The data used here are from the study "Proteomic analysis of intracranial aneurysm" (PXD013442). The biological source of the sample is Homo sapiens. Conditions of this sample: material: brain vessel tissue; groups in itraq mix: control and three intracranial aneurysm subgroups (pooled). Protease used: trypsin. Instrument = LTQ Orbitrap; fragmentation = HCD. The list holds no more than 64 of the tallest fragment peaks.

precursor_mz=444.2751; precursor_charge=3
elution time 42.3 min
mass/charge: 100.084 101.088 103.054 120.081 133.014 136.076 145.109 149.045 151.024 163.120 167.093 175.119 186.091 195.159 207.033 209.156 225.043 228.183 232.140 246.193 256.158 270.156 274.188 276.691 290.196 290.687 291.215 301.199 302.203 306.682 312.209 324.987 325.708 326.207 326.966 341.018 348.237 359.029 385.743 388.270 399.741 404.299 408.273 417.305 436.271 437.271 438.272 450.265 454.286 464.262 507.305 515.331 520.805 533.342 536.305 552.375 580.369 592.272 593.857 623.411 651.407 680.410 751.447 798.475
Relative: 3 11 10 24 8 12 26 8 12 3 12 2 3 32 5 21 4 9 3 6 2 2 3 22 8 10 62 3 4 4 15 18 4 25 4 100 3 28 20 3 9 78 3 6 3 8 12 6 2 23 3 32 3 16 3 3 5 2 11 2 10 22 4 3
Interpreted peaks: 291.215 = y1 +K[iTRAQ4plex] | 404.299 = y2 +L | 533.342 = y3 +E | 680.410 = y4 +F | 751.447 = y5 +A | 417.305 = b1 +[iTRAQ4plex]-K[iTRAQ4plex] | 209.156 = b1++ | 580.369 = b2 +Y | 290.687 = b2++ | 651.407 = b3 +A | 326.207 = b3++ | 798.475 = b4 +F | 399.741 = b4++ | 464.262 = b5++ +E | 520.805 = b6++ +L | 274.188 = y1-NH3 | 515.331 = y3-H2O | 552.375 = a2 | 623.411 = a3 | 438.272 = prec-H2O+++ | 120.081 = Imm-F | 136.076 = Imm-Y | 145.109 = tag ion
Putative peptide: [iTRAQ4plex]-K[iTRAQ4plex]YAFELK[iTRAQ4plex] - 99%
Elemental formula: C56[13C]9H103N12[15N]3O14
Calculated monoisotopic mass: 1329.8022 Da
Precursor error: +1.0 ppm
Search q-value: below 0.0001
Observed mass: 1329.803 Da